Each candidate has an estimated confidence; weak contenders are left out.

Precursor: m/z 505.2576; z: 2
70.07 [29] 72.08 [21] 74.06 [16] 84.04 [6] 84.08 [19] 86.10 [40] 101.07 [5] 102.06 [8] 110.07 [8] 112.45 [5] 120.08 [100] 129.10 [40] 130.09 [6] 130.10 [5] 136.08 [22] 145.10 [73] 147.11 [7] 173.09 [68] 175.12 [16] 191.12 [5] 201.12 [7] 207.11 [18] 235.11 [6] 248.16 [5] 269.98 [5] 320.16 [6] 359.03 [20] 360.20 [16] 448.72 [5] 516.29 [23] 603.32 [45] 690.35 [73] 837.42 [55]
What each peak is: immonium F (120.08) | a2 (145.10) | y7 (690.35) | b2 (173.09) | y8 (837.42) | y6 (603.32) | y5 (516.29) | immonium V (72.08) | FS-28 internal (207.11) | y3 (360.20) | y1 (175.12) | a1 (74.06) | b3 (320.16) | FS internal (235.11)
ID: TAFSSGVANR, probability 99%
Modified residues: none
Monoisotopic mass: 1008.4989 Da
Share of listed intensity explained: 69%
Cleavages seen: 6 of 9
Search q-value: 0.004
Protein: Glutamine synthetase (GLN1, P32288)
Measured neutral mass: 1008.501 Da
Peptide ends: one end was not made by the enzyme

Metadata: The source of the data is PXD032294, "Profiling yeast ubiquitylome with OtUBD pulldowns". The sample analysed here came from Saccharomyces cerevisiae. Experimental condition: material: whole cell lysate, affinity pulldown eluate; medium: YPD; time: mid-exponential phase. The protein sample was treated with trypsin for digestion. Tandem mass spectra were obtained on Q Exactive.